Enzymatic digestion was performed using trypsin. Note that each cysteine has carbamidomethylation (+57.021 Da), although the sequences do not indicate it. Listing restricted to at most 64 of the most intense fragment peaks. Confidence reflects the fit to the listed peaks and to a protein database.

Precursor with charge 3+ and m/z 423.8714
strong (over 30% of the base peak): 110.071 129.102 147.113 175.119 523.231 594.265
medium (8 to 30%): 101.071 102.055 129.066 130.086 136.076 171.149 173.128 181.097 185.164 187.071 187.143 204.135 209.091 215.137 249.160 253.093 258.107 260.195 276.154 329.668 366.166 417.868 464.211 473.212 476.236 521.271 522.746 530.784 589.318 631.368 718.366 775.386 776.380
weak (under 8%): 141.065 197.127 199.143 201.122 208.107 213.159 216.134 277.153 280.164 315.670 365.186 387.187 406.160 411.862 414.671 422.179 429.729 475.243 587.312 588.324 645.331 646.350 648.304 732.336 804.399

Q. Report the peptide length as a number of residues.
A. 11 residues in total.

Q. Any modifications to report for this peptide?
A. No, none.

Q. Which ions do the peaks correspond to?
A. 175.119 [y1 +R], 422.179 [y3 +CS], 523.231 [y4 +T], 594.265 [y5 +A], 366.166 [y6^2 +H], 473.212 [y8^2 +VD], 522.746 [y9^2 +V], 414.671 [y7-18^2], 464.211 [y8-18^2], 208.107 [b2-18], 209.091 [b2-17], 521.271 [b5-18], 329.668 [b6-18^2], 365.186 [b7-18^2], 101.071 [a1], 417.868 [parent-18^3], 110.071 [Imm-H]

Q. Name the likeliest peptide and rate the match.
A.
1. QPVVDHATCSR	0.99

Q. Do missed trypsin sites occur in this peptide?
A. No missed cleavages.

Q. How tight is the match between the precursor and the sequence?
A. Theoretical m/z = 423.8717, thus error = -0.6 ppm.